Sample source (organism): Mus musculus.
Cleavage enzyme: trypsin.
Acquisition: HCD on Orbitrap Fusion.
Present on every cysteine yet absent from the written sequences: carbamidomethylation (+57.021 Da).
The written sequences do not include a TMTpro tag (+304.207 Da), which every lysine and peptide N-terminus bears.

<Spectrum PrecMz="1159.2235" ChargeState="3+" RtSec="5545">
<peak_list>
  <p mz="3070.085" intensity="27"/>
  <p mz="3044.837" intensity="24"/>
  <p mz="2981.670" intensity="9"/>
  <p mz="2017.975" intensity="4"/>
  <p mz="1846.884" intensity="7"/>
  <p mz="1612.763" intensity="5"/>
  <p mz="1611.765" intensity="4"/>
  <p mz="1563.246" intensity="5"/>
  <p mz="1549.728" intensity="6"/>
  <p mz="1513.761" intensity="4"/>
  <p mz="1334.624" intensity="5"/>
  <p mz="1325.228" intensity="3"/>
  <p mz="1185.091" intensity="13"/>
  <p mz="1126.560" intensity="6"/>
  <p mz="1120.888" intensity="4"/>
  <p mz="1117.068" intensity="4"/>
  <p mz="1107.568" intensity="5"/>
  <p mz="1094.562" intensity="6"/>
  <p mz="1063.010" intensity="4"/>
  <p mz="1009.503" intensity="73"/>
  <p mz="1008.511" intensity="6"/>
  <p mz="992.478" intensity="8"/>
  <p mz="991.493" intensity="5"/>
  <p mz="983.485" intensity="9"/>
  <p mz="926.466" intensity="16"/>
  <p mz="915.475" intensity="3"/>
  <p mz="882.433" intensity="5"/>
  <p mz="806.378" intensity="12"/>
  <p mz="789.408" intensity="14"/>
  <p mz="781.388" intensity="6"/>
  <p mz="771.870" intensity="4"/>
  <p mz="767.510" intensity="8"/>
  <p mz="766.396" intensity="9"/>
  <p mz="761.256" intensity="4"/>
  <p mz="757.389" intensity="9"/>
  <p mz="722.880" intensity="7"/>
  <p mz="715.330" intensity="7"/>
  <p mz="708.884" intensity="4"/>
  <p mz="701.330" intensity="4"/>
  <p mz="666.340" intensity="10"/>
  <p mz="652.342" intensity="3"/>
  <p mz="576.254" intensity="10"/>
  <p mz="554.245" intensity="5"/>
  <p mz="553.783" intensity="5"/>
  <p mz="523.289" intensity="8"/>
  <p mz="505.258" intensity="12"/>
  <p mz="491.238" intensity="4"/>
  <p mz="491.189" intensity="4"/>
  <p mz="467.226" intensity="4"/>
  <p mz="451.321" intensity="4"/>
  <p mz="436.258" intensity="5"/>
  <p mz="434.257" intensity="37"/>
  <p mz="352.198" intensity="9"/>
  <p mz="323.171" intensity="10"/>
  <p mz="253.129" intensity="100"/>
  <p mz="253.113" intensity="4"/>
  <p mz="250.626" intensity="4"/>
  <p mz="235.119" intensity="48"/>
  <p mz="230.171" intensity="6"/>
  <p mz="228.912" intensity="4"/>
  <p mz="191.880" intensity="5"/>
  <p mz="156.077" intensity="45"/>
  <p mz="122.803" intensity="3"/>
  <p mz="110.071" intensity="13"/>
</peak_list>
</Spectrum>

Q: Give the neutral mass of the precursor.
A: Computed: 3474.649 Da. Method: (m/z − 1.00728) × 3.

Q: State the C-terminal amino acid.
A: H (histidine).

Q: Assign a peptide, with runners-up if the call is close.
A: EPSGNHT[Phospho]PPQLSPSLSQSTYTTGGSLDVPH
Estimated confidence: near certain, 99%
Competing matches: n/a

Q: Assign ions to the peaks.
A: 110.071 [H immonium] | 156.077 [y1] | 235.119 [y2-H2O] | 253.129 [y2] | 323.171 [PPQ internal] | 352.198 [y3] | 434.257 [b1] | 436.258 [PPQL internal] | 467.226 [y4] | 505.258 [b7-H3PO4++] | 523.289 [PPQLS internal] | 553.783 [b8-H3PO4++] | 554.245 [b7++] | 666.340 [b10-H3PO4++] | 715.330 [b10++] | 722.880 [b11-H3PO4++] | 766.396 [b12-H3PO4++] | 771.870 [b11++] | 781.388 [y8] | 789.408 [b5] | 806.378 [b12-H2O++] | 882.433 [y9] | 926.466 [b6] | 983.485 [y10] | 1009.503 [b7-H3PO4] | 1063.010 [b17-NH3++] | 1126.560 [prec-H3PO4+++] | 1185.091 [y23++] | 1334.624 [y13] | 1549.728 [y15] | 1611.765 [b12-H2O] | 1612.763 [b12-H2O isotope] | 1846.884 [y18]